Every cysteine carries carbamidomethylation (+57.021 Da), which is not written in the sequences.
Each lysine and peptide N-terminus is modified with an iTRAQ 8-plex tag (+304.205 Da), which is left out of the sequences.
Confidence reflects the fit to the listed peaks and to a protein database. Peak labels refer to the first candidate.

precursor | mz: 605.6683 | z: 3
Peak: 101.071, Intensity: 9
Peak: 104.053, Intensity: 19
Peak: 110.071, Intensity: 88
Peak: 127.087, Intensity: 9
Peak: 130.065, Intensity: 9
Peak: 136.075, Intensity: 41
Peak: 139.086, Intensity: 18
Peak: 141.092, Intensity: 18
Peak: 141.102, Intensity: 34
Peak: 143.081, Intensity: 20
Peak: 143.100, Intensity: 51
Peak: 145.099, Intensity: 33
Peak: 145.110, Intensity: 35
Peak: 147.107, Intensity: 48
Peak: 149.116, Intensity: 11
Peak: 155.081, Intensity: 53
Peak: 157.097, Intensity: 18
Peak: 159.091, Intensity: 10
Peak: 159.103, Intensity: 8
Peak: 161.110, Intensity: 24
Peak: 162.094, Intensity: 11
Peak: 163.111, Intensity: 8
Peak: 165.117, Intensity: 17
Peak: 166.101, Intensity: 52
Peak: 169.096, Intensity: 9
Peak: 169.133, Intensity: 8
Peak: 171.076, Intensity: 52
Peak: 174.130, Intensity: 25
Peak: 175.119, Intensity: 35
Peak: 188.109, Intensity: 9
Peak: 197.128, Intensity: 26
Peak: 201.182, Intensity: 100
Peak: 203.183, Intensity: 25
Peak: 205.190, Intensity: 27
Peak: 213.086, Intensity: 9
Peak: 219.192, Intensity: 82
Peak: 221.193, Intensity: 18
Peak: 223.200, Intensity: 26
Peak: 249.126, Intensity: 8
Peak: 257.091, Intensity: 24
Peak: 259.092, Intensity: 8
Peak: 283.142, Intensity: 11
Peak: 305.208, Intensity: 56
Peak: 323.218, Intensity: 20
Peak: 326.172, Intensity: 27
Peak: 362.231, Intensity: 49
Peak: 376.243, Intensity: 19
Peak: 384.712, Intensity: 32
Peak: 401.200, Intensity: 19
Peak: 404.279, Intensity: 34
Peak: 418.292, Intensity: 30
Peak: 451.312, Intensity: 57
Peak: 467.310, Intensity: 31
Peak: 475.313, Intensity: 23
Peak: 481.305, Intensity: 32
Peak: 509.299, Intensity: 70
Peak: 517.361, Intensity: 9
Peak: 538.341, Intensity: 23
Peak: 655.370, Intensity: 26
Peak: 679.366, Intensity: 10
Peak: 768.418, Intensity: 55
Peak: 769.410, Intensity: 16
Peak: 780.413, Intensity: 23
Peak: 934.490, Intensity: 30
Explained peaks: 104.053 immonium M | 305.208 cleaved tag | 362.231 b1 | 384.712 y4 2+ | 451.312 y1 | 481.305 a2 | 509.299 b2 | 655.370 y3 | 679.366 b4 | 768.418 y4 | 780.413 b5 | 934.490 b7
Sequence: GFP(+15.99)GTPGLP(+15.99)GM(+15.99)K (confidence 75%)
Measured neutral mass: 1813.983 Da

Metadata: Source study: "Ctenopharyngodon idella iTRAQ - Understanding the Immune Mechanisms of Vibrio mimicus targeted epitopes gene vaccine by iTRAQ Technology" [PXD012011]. Origin (species): Ctenopharyngodon idella. Peptides were generated by digestion with trypsin. Data acquired on Q Exactive.